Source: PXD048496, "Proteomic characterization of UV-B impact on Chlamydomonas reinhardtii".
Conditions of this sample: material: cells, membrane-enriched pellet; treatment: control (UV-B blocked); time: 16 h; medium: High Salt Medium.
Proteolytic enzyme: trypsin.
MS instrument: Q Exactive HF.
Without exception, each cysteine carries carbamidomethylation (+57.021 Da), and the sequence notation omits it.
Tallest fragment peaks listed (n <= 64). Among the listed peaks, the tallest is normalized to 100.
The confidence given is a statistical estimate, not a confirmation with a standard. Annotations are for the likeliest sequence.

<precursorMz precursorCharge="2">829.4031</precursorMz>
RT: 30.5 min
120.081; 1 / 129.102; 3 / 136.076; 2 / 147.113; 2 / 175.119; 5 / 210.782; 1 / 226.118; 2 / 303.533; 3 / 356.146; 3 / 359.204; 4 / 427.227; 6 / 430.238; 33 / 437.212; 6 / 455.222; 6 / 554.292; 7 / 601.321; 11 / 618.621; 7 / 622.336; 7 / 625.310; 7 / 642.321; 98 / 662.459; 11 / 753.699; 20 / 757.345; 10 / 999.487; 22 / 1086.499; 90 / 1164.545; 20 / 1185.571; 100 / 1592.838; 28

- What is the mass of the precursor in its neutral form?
  1656.792 Da = 2 × (m/z − 1.00728).

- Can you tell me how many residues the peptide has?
  It has 17 residues.

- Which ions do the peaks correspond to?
  175.119 y1, 359.204 y3, 430.238 y4, 455.222 b6-H2O, 554.292 b7-H2O, 642.321 y6, 757.345 y7, 999.487 y9, 1086.499 y10, 1185.571 y11

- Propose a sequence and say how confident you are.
  AGTGSVVSELDPDAPSR
Reliability: 99%